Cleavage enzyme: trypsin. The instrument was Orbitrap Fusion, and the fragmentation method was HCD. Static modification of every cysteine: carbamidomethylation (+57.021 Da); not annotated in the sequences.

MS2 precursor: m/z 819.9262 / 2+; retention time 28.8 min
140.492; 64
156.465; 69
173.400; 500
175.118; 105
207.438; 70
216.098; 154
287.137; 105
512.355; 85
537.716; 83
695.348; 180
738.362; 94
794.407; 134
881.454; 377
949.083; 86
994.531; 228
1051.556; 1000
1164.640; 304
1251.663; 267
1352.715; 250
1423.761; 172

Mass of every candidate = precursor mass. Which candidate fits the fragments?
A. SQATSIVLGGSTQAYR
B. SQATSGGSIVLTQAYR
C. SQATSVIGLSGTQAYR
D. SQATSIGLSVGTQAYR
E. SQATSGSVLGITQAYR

Best fit: D
b and y ions matched to peaks: 8 for A, 7 for B, 8 for C, 12 for D and 7 for E.

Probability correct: 99%
Assigned peaks: [(175.12, "y1+"), (216.10, "b2+"), (287.14, "b3+"), (695.35, "y6+"), (794.41, "y7+"), (881.45, "y8+"), (994.53, "y9+"), (1051.56, "y10+"), (1164.64, "y11+"), (1251.66, "y12+"), (1352.72, "y13+"), (1423.76, "y14+")]